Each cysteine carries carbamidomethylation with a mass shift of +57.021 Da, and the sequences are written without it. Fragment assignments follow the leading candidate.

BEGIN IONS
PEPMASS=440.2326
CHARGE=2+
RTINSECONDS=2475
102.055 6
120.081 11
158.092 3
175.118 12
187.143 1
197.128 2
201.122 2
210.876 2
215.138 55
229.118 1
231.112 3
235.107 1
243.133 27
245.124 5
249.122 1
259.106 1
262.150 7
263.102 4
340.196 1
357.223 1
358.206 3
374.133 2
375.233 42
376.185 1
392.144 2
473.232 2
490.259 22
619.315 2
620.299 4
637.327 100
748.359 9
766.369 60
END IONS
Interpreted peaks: 175.118 = y1 +R, 262.150 = y2 +S, 375.233 = y3 +L, 490.259 = y4 +D, 637.327 = y5 +F, 766.369 = y6 +E, 243.133 = b2 +IE, 158.092 = y1-NH3, 245.124 = y2-NH3, 357.223 = y3-H2O, 358.206 = y3-NH3, 473.232 = y4-NH3, 619.315 = y5-H2O, 620.299 = y5-NH3, 748.359 = y6-H2O, 215.138 = a2, 201.122 = internal LS, 229.118 = internal DL, 235.107 = internal FD-CO, 263.102 = internal FD, 374.133 = internal EFD-H2O, 376.185 = internal FDL, 392.144 = internal EFD, 102.055 = imm(E), 120.081 = imm(F)
Match: IEFDLSR (99%)
Chemical formula: C39H62N10O13
Theoretical neutral mass: 878.4498 Da
Precursor error: +1.0 ppm
Share of listed intensity explained: 97%
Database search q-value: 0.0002
Order not fixed by the main ion series: none

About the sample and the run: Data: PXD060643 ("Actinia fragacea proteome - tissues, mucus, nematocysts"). The sample was prepared from Actinia fragacea. Recorded for this sample: extract: SDT buffer protein extract, trypsin digest. The protease used was trypsin. The measurements were made on Q Exactive HF.